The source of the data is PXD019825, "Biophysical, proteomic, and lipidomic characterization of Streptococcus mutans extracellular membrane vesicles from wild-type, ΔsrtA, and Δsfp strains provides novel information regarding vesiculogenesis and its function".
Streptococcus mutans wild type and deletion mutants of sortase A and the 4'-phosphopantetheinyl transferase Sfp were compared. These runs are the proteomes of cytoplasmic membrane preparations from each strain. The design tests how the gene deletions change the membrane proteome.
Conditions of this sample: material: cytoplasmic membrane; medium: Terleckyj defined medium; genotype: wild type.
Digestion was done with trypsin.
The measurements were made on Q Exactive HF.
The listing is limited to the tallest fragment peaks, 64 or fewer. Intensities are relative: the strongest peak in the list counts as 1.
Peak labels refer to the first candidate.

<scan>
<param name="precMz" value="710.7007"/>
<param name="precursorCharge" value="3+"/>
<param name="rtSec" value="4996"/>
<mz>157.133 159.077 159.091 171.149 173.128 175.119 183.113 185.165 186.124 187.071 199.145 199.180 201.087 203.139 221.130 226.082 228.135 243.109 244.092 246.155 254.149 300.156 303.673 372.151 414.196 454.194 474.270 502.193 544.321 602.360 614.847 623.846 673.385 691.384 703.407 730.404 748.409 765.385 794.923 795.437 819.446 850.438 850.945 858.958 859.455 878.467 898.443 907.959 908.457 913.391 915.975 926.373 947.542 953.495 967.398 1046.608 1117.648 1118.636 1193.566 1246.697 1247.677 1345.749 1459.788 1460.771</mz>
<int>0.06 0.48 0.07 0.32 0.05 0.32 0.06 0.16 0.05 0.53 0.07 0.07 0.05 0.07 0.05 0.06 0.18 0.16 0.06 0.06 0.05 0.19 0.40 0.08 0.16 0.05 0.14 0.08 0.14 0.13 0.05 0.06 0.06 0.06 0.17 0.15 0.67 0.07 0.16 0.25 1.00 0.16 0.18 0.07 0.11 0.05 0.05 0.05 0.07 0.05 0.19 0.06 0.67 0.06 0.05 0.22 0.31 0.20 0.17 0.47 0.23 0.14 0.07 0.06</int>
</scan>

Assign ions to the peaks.
159.077 a2, 175.119 y1, 187.071 b2, 201.087 int(EA), 226.082 int(EN-H2O), 228.135 int(LN), 243.109 int(NQ), 244.092 int(EN), 246.155 y2, 300.156 b3, 372.151 int(NQE), 414.196 b4, 474.270 y9 2+, 544.321 y5, 614.847 y12-H2O 2+, 623.846 y12 2+, 673.385 y13 2+, 691.384 y6, 730.404 y14 2+, 748.409 y7, 794.923 y15 2+, 819.446 y8, 850.438 y16-NH3 2+, 850.945 y16-NH3 2+ 13C, 858.958 y16 2+, 859.455 y16 2+ 13C, 915.975 y17 2+, 947.542 y9, 1046.608 y10, 1117.648 y11, 1246.697 y12, 1345.749 y13, 1459.788 y14

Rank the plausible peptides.
1. DALNQENVEAVKAGFANLAR [firm, 99%]

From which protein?
Formate--tetrahydrofolate ligase (fhs, Q59925), residues 343 to 362.